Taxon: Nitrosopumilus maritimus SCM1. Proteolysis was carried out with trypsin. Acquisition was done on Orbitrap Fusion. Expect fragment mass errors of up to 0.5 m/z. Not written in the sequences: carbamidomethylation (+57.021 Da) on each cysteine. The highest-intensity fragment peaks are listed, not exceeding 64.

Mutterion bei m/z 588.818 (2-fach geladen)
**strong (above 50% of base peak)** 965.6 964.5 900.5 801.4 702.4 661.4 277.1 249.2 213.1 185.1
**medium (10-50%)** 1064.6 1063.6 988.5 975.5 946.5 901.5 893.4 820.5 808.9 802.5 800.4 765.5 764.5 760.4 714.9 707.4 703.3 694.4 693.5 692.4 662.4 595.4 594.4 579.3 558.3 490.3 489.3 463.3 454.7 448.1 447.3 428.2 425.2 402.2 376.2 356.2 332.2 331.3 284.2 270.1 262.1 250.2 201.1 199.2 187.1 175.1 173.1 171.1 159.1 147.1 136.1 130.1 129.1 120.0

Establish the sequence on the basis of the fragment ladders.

The precursor ion (m/z 588.818, charge 2+) has a neutral mass of 1175.621 Da.

y ions read from the C-terminal end; the starting point is water plus a proton (19.018):
y1 147.1: +128.1 = K/Q
y3 332.2: +185.1 = possibly A + N, or G + K/Q (order not shown)
y4 447.3: +115.1 = D
y5 594.4: +147.1 = F
y6 707.4: +113.0 = L/I
y7 764.5: +57.1 = G
y8 893.4: +128.9 = E
y9 964.5: +71.1 = A
y10 1063.6: +99.1 = V
From the last y ion to the intact peptide (MH+): 113.0 = L/I

Here is the b series, read from the N-terminus and starting from a proton (1.007):
b2 213.1: +212.1 = possibly D + P, or L/I + V (order not shown)
b3 284.2: +71.1 = A

The steps fix LVAEGLFD[185.1](K/Q), where a mass stands for residues that they leave open. Leu and Ile weigh the same, so both are written L.

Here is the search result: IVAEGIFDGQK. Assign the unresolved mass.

Gap 185.1 -> GQ (185.080)
Its calculated mass is 1175.619 Da, and the precursor gives 1175.621.

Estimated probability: 0.99
Peak identities: 120.0 -> immonium F; 147.1 -> y1; 185.1 -> a2; 213.1 -> b2; 284.2 -> b3; 332.2 -> y3; 447.3 -> y4; 448.1 -> y4 13C; 594.4 -> y5; 595.4 -> y5 13C; 707.4 -> y6; 764.5 -> y7; 765.5 -> y7 13C; 893.4 -> y8; 946.5 -> y9-H2O; 964.5 -> y9; 965.6 -> y9 13C; 1063.6 -> y10